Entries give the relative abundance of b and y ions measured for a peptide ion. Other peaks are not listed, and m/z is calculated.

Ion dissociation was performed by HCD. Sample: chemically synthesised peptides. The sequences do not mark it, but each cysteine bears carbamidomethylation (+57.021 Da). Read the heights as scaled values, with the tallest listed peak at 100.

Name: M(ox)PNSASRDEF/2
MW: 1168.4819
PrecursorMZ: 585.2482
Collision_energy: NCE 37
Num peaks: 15
166.086 33 y1
245.095 17 b2
359.138 2 b3
406.183 8 y7^2+
410.156 2 y3
438.187 3 b8^2+
446.170 2 b4
511.731 16 y9^2+
566.257 12 y4
653.289 59 y5
724.326 50 y6
811.358 100 y7
875.368 6 b8
925.401 79 y8
1022.454 48 y9

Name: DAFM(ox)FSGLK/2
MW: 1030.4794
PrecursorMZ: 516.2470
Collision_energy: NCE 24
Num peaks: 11
147.113 17 y1
187.071 22 b2
317.218 7 y3
334.140 15 b3
404.250 8 y4
423.215 100 y7^2+
458.733 10 y8^2+
481.175 11 b4
551.319 25 y5
698.354 41 y6
845.423 41 y7

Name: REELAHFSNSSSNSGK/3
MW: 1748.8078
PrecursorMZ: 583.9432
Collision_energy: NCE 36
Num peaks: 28
147.113 9 y1
204.134 12 y2
286.151 1 b2
291.166 11 y3
368.690 39 b6^2+
405.209 6 y4
415.194 10 b3
442.225 8 b7^2+
485.741 7 b8^2+
492.241 8 y5
528.278 15 b4
542.762 6 b9^2+
576.257 2 y11^2+
579.273 8 y6
586.278 5 b10^2+
599.315 100 b5
611.776 5 y12^2+
629.794 2 b11^2+
666.305 9 y7
673.310 2 b12^2+
730.332 3 b13^2+
736.374 32 b6
780.348 10 y8
867.380 25 y9
883.442 4 b7
970.474 1 b8
1014.449 12 y10
1084.517 1 b9

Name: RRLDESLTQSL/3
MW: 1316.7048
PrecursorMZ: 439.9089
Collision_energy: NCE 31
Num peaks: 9
132.102 98 y1
219.134 58 y2
271.164 77 b4^2+
335.685 32 b5^2+
379.201 85 b6^2+
435.743 70 b7^2+
486.267 60 b8^2+
550.296 100 b9^2+
593.812 14 b10^2+

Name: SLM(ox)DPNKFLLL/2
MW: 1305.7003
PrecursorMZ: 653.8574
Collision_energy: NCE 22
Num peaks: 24
132.102 9 y1
201.123 3 b2
245.186 62 y2
348.159 2 b3
358.270 3 y3
374.242 4 y6^2+
401.692 1 b7^2+
463.186 7 b4
475.226 11 b8^2+
505.338 2 y4
531.768 57 b9^2+
553.799 5 y9^2+
560.238 1 b5
588.310 64 b10^2+
633.433 1 y5
674.281 2 b6
747.476 1 y6
802.376 7 b7
844.529 7 y7
949.445 22 b8
959.556 6 y8
1062.529 100 b9
1106.591 3 y9
1175.613 17 b10

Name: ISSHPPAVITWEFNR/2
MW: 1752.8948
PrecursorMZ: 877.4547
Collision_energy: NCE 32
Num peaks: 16
175.119 3 y1
201.123 1 b2
425.214 17 b4
436.230 2 y3
522.267 2 b5
565.273 3 y4
616.825 3 y10^2+
665.351 76 y11^2+
733.881 6 y12^2+
751.352 2 y5
852.400 11 y6
965.484 9 y7
1064.552 3 y8
1135.589 6 y9
1232.642 32 y10
1329.695 100 y11

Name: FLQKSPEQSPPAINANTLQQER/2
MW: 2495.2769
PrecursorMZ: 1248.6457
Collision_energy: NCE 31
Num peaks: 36
175.119 14 y1
261.160 18 b2
304.162 5 y2
389.218 38 b3
432.220 11 y3
517.313 23 b4
560.279 12 y4
604.345 73 b5
673.363 7 y5
701.398 3 b6
726.384 20 y13^2+
774.410 7 y6
830.441 7 b7
888.453 11 y7
898.450 3 y16^2+
946.977 4 y17^2+
958.499 10 b8
959.490 21 y8
990.493 4 y18^2+
1045.531 26 b9
1054.540 17 y19^2+
1073.533 27 y9
1118.569 8 y20^2+
1142.584 2 b10
1186.617 12 y10
1239.637 6 b11
1257.655 4 y11
1310.674 3 b12
1354.707 18 y12
1423.758 4 b13
1451.760 100 y13
1538.792 33 y14
1666.851 8 y15
1892.946 40 y17
1937.013 2 b18
1979.978 17 y18